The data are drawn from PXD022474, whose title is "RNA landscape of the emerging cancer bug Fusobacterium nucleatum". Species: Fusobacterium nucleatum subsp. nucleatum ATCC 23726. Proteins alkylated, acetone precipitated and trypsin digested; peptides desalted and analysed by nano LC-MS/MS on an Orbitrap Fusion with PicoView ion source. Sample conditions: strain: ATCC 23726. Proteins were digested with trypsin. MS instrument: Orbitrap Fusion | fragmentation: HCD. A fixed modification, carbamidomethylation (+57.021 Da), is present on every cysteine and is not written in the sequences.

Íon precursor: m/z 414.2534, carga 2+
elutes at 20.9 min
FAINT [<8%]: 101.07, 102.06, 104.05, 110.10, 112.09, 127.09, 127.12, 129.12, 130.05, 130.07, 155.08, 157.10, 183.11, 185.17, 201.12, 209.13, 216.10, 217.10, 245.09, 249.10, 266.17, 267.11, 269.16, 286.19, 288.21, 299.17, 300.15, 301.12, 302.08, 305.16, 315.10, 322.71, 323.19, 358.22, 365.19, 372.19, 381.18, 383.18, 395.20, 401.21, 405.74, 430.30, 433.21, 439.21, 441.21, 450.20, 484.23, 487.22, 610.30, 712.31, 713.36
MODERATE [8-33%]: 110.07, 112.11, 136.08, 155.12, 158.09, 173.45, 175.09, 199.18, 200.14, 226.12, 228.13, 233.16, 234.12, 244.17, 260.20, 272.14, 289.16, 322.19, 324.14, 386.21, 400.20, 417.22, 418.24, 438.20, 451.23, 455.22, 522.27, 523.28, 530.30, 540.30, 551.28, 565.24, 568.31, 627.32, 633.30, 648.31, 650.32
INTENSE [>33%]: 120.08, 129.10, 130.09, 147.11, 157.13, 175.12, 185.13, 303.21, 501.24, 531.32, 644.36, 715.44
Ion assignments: 147.11 = y(1) +K, 260.20 = y(2) +L, 430.30 = y(4) +GL, 155.12 = b(1) +[Delta:H(2)C(2)]-K, 269.16 = b(2) +N, 455.22 = b(4) +EG, 568.31 = b(5) +L, 129.10 = y(1)-H2O, 130.09 = y(1)-NH3, 438.20 = b(4)-NH3, 551.28 = b(5)-NH3, 127.12 = a(1), 405.74 = prec-NH3 2+, 102.06 = imm. E
Suggested sequence: [Delta:H(2)C(2)]-KNEGLLK 35%